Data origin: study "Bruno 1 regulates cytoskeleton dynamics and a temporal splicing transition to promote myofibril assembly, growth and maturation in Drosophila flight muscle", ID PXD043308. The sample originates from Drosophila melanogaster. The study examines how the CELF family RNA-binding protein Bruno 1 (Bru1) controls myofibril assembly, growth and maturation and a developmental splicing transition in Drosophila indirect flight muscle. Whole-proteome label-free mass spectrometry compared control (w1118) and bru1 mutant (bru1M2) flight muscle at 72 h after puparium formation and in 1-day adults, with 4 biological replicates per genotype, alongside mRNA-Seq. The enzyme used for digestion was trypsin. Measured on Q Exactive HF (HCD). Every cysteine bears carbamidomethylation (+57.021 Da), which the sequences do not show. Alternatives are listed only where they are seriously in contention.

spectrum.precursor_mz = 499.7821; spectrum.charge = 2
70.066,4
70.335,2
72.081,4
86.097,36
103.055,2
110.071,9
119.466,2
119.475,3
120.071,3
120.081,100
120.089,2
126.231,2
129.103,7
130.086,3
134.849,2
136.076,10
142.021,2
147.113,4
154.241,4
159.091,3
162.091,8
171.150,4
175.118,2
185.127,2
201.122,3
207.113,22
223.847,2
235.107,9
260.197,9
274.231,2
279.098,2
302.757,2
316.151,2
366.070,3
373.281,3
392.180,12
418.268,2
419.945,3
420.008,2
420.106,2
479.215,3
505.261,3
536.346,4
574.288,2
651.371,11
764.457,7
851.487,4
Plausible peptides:
1. FSIDYLLK | 0.99
PTMs: none | Elemental formula: C49H75N9O13 | Monoisotopic mass: 997.5484 Da | Mass error: +1.2 ppm | Intensity explained: 75% | Backbone bonds with an ion: 7 of 7 | Protein: Probable chitinase 2 (Cht2, Q9W092) | Species: Drosophila melanogaster | Neutral mass: 997.550 Da
Peak assignments:
imm F 120.081
imm L/I 86.097
a2 207.113
int(IDY) 392.180
y5 651.371
imm Y 136.076
b2 235.107
y2 260.197
y6 764.457
y1-H2O 129.103
y7 851.487
y1 147.113
y4 536.346
int(SIDY) 479.215
y3 373.281
y1-NH3 130.086
int(SI) 201.122
int(DY) 279.098
int(SID) 316.151